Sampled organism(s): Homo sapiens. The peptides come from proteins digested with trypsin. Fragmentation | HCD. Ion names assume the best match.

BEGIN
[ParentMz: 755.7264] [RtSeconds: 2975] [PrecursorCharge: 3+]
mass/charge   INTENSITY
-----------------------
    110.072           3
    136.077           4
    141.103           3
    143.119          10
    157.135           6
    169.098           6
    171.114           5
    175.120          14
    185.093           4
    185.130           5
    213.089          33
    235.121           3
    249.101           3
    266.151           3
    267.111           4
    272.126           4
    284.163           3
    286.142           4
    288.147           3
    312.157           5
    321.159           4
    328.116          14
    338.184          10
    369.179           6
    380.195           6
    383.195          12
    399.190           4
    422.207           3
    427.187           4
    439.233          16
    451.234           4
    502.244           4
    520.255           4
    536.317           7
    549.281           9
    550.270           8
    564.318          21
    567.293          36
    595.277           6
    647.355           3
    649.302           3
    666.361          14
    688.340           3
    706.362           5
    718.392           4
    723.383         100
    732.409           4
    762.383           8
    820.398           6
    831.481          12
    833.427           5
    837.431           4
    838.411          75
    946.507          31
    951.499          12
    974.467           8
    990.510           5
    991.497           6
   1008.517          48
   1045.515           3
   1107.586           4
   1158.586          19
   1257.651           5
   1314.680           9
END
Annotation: 110.072 H immonium, 136.077 Y immonium, 141.103 internal PA-CO, 143.119 internal AV-CO, 157.135 a(2), 169.098 internal PA, 171.114 internal AV, 175.120 y(1), 185.093 internal DP-CO, 185.130 b(2), 213.089 internal DP, 235.121 internal HP, 249.101 internal EH-H2O, 267.111 internal EH, 272.126 internal DVG, 286.142 internal AVD, 312.157 internal VDP, 321.159 y(2)-NH3, 328.116 internal DPD, 338.184 y(2), 369.179 internal PDVG, 380.195 internal IEH, 383.195 internal PAVD, 422.207 y(3)-NH3, 427.187 internal VDPD, 439.233 y(3), 451.234 internal AIEH, 549.281 y(4)-H2O, 550.270 y(4)-NH3, 564.318 b(5), 567.293 y(4), 595.277 internal PAVDPD, 666.361 y(5), 706.362 y(6)-NH3, 723.383 y(6), 732.409 b(7), 820.398 y(7)-H2O, 831.481 b(8), 838.411 y(7), 946.507 b(9), 951.499 y(8), 990.510 y(9)-H2O, 991.497 y(9)-NH3, 1008.517 y(9), 1107.586 y(10), 1158.586 b(11), 1257.651 b(12), 1314.680 b(13)
Leading candidate: LAIEHPAVDPDVGIN[Deamidated]GVQTYR
Estimated probability: 99%
Modifications: deamidation on N15 | Molecular formula: C100H157N27O33 | Calculated monoisotopic mass: 2264.1437 Da | Precursor mass error: +6.0 ppm | Share of listed intensity explained: 90% | Source protein: Protocadherin-20 (PCDH20, Q8N6Y1) | Protein's organism: Homo sapiens | Neutral mass: 2264.157 Da